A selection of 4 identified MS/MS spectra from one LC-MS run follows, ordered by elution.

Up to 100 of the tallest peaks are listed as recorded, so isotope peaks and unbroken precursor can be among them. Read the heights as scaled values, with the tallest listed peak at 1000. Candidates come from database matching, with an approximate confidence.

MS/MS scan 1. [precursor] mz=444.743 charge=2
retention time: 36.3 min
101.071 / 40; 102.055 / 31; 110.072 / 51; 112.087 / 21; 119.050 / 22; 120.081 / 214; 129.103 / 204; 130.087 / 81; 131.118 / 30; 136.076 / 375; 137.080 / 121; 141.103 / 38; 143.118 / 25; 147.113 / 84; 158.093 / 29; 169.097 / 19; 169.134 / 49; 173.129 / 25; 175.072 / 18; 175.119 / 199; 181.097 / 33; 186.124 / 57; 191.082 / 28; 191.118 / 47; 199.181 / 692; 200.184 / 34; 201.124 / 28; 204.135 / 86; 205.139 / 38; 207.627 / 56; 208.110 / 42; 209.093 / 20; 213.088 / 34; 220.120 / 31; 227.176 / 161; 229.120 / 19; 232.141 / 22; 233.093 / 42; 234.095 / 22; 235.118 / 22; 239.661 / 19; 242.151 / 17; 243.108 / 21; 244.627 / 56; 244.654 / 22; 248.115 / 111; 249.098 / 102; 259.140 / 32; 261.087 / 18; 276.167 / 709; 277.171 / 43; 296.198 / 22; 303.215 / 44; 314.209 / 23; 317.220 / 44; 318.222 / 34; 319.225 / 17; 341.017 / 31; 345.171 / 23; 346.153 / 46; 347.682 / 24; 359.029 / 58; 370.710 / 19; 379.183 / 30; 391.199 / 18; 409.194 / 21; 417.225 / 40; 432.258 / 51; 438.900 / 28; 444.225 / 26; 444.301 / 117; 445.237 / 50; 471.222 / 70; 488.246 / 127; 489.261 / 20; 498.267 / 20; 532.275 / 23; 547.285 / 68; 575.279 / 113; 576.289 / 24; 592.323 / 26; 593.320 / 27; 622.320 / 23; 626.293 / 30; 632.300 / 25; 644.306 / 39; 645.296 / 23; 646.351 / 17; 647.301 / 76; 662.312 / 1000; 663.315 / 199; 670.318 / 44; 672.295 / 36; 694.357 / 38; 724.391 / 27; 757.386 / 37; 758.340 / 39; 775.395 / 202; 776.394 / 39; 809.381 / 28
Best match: LLSSPDTR 0.99
Annotation:
y6	662.312
y2	276.167
a2	199.181
y7	775.395
y1	175.119
y6 13C	663.315
b2	227.176
y4	488.246
y5	575.279
y4-NH3	471.222
y4++	244.627
y2 13C	277.171
y7 13C	776.394
y6-H2O	644.306
y7-H2O	757.386
a2 13C	200.184
PD internal	213.088
y2-NH3	259.140
y1-NH3	158.093
LS internal	201.124
LS-CO internal	173.129
b3	314.209
b3-H2O	296.198
Imm-R-NH3	112.087
y3	391.199
SS internal	175.072
Apparently also in the isolation window: QPGKLDFDEKR, 3+, precursor 444.90. Ions: y2 303.215, y3 432.258, y4 547.285, y5 694.357, y6 809.381

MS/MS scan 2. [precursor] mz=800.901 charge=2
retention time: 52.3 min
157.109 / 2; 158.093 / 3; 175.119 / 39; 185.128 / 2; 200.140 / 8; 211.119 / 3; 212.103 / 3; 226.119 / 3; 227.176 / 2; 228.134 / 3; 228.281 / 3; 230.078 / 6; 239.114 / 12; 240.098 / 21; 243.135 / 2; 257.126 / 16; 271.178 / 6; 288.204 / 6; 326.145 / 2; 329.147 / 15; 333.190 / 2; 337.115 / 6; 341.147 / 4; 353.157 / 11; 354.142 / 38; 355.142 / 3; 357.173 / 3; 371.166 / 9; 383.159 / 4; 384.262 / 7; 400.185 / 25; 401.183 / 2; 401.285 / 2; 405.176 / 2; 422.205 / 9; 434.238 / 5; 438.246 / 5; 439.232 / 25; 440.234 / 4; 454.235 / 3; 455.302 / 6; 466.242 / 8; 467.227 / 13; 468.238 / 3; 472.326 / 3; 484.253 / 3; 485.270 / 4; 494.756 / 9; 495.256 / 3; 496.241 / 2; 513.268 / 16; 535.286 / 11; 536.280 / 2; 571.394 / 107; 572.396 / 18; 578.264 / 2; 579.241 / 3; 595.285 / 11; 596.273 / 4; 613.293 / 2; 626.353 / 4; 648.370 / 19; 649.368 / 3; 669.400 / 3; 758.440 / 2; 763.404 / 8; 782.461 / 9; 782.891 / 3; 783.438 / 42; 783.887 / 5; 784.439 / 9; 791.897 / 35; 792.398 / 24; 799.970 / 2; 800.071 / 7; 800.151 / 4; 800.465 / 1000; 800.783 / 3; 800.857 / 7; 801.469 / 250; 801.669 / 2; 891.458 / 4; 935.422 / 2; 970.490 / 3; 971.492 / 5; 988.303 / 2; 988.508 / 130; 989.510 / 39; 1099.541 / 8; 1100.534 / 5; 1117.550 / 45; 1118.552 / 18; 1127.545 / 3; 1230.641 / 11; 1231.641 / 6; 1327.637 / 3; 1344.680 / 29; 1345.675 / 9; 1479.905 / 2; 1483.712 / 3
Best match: QQNIEPQDITTGTR 0.99
Annotation:
y9	988.508
y10	1117.550
y1	175.119
y9 13C	989.510
b3-NH3	354.142
precursor-H2O++	791.897
y12	1344.680
precursor-H2O++ 13C	792.398
b2-NH3	240.098
y6	648.370
y10 13C	1118.552
b2	257.126
b4-NH3	467.227
b2-H2O	239.114
b5-H2O	595.285
y5	535.286
b3-H2O	353.157
y11	1230.641
y12 13C	1345.675
y9++	494.756
b3	371.166
b4-H2O	466.242
NI-CO internal	200.140
y10-H2O	1099.541
y7	763.404
y11 13C	1231.641
y4	434.238
y9-NH3	971.492
PQD internal	341.147
y8	891.458
b5-NH3	596.273
b4	484.253
y9++ 13C	495.256
y6 13C	649.368
b3-NH3 13C	355.142
PQ internal	226.119
y9-H2O	970.490
y1-NH3	158.093
NI internal	228.134
y3	333.190
b8-H2O	935.422
b5	613.293
y1-H2O	157.109
IE internal	243.135

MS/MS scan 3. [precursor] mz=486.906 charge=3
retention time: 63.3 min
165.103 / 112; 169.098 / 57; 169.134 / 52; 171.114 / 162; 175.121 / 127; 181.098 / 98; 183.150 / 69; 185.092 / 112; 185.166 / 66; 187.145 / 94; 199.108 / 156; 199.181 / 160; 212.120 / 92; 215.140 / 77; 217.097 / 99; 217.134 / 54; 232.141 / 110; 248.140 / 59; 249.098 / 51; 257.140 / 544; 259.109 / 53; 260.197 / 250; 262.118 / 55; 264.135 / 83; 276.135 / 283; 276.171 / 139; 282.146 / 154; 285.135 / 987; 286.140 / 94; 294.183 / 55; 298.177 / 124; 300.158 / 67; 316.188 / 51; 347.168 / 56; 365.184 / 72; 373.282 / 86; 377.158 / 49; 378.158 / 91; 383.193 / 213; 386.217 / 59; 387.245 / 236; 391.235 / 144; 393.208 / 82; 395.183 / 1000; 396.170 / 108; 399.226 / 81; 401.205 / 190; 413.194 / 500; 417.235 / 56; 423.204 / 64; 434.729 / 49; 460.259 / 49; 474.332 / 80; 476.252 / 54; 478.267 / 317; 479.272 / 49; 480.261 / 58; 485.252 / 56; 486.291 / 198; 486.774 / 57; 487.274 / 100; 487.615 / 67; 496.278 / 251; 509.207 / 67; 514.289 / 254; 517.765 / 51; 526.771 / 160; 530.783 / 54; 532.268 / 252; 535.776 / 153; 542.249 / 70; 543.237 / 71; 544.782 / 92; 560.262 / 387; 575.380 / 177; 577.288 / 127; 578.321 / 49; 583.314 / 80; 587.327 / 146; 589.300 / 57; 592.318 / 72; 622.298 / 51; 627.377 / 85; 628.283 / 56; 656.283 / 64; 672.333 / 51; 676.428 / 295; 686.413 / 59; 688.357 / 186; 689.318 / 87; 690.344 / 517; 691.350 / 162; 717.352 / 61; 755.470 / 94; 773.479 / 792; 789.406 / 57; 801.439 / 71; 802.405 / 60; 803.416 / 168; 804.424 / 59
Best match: FNEQHIPDSPFK 0.90
Annotation:
y6	690.344
y4	478.267
y7	803.416
y6 13C	691.350
y3	391.235
y2-H2O	276.171
y7-H2O++	393.208
b5	656.283
y7 13C	804.424
a5	628.283
y2	294.183
b2	262.118
y6-H2O	672.333
y4-H2O	460.259
y4 13C	479.272

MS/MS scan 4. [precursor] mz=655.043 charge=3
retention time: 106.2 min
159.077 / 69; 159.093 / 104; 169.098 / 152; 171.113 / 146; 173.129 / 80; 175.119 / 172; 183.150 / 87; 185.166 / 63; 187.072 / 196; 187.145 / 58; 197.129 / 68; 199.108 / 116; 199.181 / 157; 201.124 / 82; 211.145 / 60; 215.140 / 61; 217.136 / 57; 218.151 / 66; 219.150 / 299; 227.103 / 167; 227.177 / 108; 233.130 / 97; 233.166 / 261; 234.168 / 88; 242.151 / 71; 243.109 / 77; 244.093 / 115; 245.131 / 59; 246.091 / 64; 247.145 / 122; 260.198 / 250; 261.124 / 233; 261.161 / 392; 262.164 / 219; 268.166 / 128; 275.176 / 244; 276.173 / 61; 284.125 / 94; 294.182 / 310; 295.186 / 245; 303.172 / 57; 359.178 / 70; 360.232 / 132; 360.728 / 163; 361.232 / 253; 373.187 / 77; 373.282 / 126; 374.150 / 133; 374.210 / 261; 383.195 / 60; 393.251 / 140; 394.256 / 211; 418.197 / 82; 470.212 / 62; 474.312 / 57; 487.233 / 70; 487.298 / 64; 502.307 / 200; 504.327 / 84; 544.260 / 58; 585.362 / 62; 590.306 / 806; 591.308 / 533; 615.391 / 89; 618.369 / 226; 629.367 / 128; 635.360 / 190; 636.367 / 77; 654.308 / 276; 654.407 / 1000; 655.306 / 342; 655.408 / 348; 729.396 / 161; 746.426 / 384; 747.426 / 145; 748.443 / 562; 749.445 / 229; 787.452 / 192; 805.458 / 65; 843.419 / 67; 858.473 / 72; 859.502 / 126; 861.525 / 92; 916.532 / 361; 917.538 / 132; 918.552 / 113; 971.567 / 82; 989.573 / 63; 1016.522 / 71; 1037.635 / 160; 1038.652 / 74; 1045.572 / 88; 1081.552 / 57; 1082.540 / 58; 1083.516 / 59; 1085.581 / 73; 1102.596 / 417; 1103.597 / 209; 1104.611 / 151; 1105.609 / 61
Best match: FVKPYIIGEGLQNMIIK 0.99
Annotation:
b6	748.443
y10	1102.596
y6	746.426
y8	916.532
a2	219.150
PYI internal	374.210
y2	260.198
b6 13C	749.445
y5	618.369
y10 13C	1103.597
KPYI internal	502.307
b5	635.360
y6-NH3	729.396
y6 13C	747.426
QNM internal	374.150
y8 13C	917.538
y7	859.502
y3	373.282
b2	247.145
GEG internal	244.093
b8	918.552
b7	861.525
y9	1045.572
y4	504.327
b5 13C	636.367
y10-NH3	1085.581
NMI internal	359.178
LQNM internal	487.233
y4-NH3	487.298
y3++	187.145

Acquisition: The sample is from Bombyx mori. Experimental condition: material: whole animal; time: pupa, day 3 post-pupation; stage: pupa. Enzymatic digestion was performed using trypsin. The instrument in this experiment was Orbitrap Exploris 480; ions were fragmented by HCD.